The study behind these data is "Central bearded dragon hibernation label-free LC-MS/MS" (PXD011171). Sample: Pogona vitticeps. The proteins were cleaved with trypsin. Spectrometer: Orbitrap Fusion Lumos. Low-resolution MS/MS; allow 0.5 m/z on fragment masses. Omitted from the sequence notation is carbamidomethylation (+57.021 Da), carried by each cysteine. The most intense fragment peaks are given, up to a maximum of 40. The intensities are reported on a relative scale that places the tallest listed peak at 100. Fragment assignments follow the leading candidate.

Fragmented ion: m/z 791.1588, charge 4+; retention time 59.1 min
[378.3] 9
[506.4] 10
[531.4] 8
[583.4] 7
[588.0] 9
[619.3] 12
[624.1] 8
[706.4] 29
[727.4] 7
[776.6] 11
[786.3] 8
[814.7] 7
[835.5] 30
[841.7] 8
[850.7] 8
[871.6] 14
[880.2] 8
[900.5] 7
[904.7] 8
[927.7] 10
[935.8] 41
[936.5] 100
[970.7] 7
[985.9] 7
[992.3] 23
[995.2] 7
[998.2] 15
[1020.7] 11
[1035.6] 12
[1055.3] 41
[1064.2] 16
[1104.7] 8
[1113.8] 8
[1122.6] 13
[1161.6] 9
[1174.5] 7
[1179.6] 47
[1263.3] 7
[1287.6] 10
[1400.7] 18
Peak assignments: [(378.3, "y3"), (506.4, "y4"), (531.4, "b9 2+"), (588.0, "b10 2+"), (619.3, "y5"), (624.1, "b16 3+"), (706.4, "y6"), (776.6, "b21 3+"), (814.7, "b14 2+"), (835.5, "y7"), (871.6, "b15 2+"), (935.8, "b16 2+"), (936.5, "y8"), (992.3, "b17 2+"), (998.2, "y26 3+"), (1020.7, "b18 2+"), (1035.6, "y9"), (1055.3, "b19-H2O 2+"), (1064.2, "b19 2+"), (1113.8, "b20 2+"), (1122.6, "y10"), (1161.6, "y11-H2O"), (1174.5, "b10"), (1179.6, "y11"), (1263.3, "b23-H2O 2+"), (1287.6, "b11"), (1400.7, "b12")]
Peptide call: AVEQKACNCLLLKVNQIGSVTESIQACK (99%)
Chemical formula: C132H229N39O44S3
Calculated mass: 3160.6043 Da
Precursor mass error: +0.6 ppm
Matched intensity: 84%
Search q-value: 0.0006
Protein: Beta-enolase (ENO3, A0ABM5EJR9)
Position in protein: 331-358